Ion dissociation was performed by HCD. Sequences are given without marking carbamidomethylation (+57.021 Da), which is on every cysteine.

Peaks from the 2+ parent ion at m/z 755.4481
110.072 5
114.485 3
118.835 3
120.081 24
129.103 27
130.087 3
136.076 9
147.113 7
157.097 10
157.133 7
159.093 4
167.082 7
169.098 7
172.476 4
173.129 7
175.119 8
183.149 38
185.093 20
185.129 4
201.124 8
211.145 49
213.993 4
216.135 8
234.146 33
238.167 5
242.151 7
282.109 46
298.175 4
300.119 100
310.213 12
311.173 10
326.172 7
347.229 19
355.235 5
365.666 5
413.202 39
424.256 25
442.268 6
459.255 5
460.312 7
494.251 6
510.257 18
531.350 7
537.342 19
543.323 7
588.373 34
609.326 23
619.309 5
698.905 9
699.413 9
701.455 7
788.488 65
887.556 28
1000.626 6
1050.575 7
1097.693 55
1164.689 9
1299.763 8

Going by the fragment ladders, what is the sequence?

Since the precursor at m/z 755.4481 has charge 2+, its neutral mass is 1508.882 Da.

y series | from C-terminus | start H2O + H+ (19.018):
y1 147.113: +128.095 = K
y2 234.146: +87.033 = S
y3 347.229: +113.083 = L/I
y4 460.312: +113.083 = L/I
y5 531.350: +71.038 = A
y6 588.373: +57.023 = G
y7 701.455: +113.082 = L/I
y8 788.488: +87.033 = S
y9 887.556: +99.068 = V
y11 1097.693: +210.137 = a gap that fits L/I + P (order open)
y13 1299.763: +202.070 = a gap that fits A + M, or D + S (order open)
MH+ - last y ion: 210.13 = a gap that fits L/I + P (order open)

The b series goes from the N-terminus, and its starting value is a proton (1.007):
b2 211.145: +210.138 = a gap that fits L/I + P (order open)
b3 298.175: +87.030 = S
b4 413.202: +115.027 = D
b5 510.257: +97.055 = P
b? 1050.575: +540.318 = a gap, not read here

Between the cleavages of b 510.257 and y 887.556, by the precursor mass: 113.08 = L/I

Together the steps give {210.138}SDPLVSLGALLSK, with each open stretch written as its mass. Each L may be isoleucine.

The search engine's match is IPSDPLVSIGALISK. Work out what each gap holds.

- IP: calculated 210.137, observed 210.138
Total: 1508.881 Da calculated, 1508.882 Da from the precursor.

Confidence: high, 99%
Annotated peaks:
129.10	y1-H2O
130.09	y1-NH3
147.11	y1
157.10	int PS-CO
157.13	int AL-CO
167.08	int PS-H2O
173.13	int SI-CO
183.15	a2
185.09	int PS
185.13	int AL
201.12	int SI
211.15	b2
216.14	y2-H2O
234.15	y2
242.15	int IGA
282.11	int PSD-H2O
298.18	b3
300.12	int PSD
310.21	int PLV
326.17	int DPL
347.23	y3
355.24	int IGAL
413.20	b4
460.31	y4
510.26	b5
531.35	y5
588.37	y6
609.33	int PSDPLV
698.91	y14(2+)
701.46	y7
788.49	y8
887.56	y9
1050.58	b11
1097.69	y11
1299.76	y13